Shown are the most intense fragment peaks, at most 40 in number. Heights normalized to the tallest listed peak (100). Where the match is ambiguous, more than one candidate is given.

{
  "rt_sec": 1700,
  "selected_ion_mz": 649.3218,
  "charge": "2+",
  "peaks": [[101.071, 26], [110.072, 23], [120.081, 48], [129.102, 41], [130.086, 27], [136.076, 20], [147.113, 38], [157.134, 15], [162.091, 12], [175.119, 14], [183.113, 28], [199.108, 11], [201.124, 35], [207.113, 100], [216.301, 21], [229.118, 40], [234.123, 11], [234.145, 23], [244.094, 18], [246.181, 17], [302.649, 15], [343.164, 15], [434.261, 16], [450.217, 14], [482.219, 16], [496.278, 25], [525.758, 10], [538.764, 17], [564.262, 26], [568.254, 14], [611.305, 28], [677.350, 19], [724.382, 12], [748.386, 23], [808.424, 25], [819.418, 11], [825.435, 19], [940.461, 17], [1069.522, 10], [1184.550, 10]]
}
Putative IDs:
1. LDNFC(+57.02)TLSTVK | 90%
PTMs: carbamidomethylation on C5
Elemental formula: C56H92N14O19S
Mass error: -7.2 ppm
Explained intensity: 35%
Measured neutral mass: 1296.629 Da
Order taken from the database: C5-L7, S8-T9
Fragment assignments: 147.113 [y1+ +K], 246.181 [y2+ +V], 434.261 [y4+ +ST], 808.424 [y7+ +C(+57.02)TL], 1069.522 [y9+ +NF], 1184.550 [y10+ +D], 229.118 [b2+ +LD], 343.164 [b3+ +N], 129.102 [y1-H2O+], 130.086 [y1-NH3+], 201.124 [a2+], 120.081 [imm. F]
Looks chimeric with: LDQDTIDSYVK (2+), giving 496.278 [y4+], 611.305 [y5+], 724.382 [y6+], 825.435 [y7+], 940.461 [y8+]

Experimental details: Organism: Echinococcus multilocularis. Sample conditions: material: metacestode vesicle tissue; method: nanoLC C18, Q Exactive, data-dependent label-free. Digestion was done with trypsin. Fragmentation used: HCD.